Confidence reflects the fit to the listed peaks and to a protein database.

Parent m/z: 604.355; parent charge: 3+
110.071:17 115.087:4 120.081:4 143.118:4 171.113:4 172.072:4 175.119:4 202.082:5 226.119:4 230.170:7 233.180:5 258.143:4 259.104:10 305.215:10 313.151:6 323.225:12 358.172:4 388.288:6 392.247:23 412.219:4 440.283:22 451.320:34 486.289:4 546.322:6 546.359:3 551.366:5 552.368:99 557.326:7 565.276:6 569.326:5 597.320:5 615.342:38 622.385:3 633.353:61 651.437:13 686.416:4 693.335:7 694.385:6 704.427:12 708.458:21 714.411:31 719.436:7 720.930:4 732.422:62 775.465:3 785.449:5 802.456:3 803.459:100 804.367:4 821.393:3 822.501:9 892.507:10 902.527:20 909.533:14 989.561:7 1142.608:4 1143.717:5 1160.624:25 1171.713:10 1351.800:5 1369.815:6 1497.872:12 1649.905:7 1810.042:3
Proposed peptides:
#1 [+304.2071]-SPGSVAVSNGVTK[+304.2071] | near certain, 99%
Modified residues: a TMTpro tag on the N-terminus and a TMTpro tag on K13 | Theoretical neutral mass: 1810.0446 Da | Explained intensity: 75% | Protein match: SEC23-interacting protein (Sec23ip, A6IA18) | Residues: 601-613 | Taxon: Rattus norvegicus | Observed mass: 1810.043 Da | Order not shown by the fragments: P2-G3
Labelled peaks: b6 (803.459), y2 (552.368), b5 (732.422), b4 (633.353), b4-H2O (615.342), y1 (451.320), b5-H2O (714.411), b10 (1160.624), b1 (392.247), y4 (708.458), b7 (902.527), y6 (909.533), y3 (651.437), a5 (704.427), cleaved tag (305.215), internal SNG (259.104), y6-NH3 (892.507), y5 (822.501), b8 (989.561), b3 (546.322), b6-H2O (785.449), internal SN (202.082), internal SVA (258.143), b10-H2O (1142.608), internal VSNG (358.172), internal NG (172.072), internal PGSVA (412.219), internal VA-CO (143.118), internal VA (171.113), a6 (775.465)

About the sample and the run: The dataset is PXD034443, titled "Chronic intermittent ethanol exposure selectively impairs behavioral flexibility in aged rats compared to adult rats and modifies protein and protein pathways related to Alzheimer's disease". The sample comes from Rattus norvegicus. Sample conditions: material: hippocampus; time: aged (70 weeks old at start); tmt mix: ethanol gavage and water gavage rats; fraction: 7. Protease: trypsin. The spectra were recorded on Q Exactive HF.